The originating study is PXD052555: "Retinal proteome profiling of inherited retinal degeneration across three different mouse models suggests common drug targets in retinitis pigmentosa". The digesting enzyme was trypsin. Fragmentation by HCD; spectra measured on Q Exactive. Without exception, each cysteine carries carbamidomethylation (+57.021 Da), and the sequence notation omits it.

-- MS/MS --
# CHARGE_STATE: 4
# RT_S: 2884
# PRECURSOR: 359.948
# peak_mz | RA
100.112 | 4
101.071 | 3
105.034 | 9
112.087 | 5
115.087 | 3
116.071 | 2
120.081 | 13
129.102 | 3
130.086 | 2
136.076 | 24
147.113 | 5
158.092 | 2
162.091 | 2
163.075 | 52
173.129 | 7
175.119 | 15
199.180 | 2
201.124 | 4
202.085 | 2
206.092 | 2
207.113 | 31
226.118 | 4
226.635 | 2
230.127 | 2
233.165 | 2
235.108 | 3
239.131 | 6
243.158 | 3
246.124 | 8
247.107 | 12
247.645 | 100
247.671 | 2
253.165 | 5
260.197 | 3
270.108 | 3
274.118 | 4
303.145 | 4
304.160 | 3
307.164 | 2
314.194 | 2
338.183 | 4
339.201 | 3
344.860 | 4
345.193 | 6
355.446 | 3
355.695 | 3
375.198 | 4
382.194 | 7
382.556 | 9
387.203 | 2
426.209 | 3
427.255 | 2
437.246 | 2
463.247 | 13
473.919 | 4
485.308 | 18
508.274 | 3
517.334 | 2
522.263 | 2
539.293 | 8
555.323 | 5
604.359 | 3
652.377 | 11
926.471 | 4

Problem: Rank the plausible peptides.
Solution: {"QYLLRPGDYRR": "98%"}

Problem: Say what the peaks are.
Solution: 247.645 (y3^2+) | 136.076 (immonium Y) | 175.119 (y1) | 463.247 (b8-18^2+) | 382.556 (y9^3+) | 382.194 (y6^2+) | 239.131 (y3-17^2+) | 112.087 (immonium R-17) | 274.118 (b2-18) | 344.860 (y8^3+) | 926.471 (b8-17) | 355.695 (parent-17^4+) | 270.108 (PGD internal) | 426.209 (RPGD internal) | 508.274 (y8-17^2+) | 355.446 (parent-18^4+) | 101.071 (a1) | 314.194 (y2-17) | 387.203 (b3-18) | 307.164 (y7^3+) | 158.092 (y1-17)

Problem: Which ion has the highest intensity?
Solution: m/z 247.645, ion y3^2+, the last 3 residues (YRR), charge 2+.

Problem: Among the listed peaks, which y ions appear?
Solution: y1, y3, y6, y7, y8 and y9.

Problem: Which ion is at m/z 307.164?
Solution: The m/z 307.164 peak is y7^3+, meaning the last 7 residues (RPGDYRR), charge 3+.

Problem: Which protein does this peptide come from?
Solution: Gamma-crystallin A (Cryga, P04345), residues 143 to 153.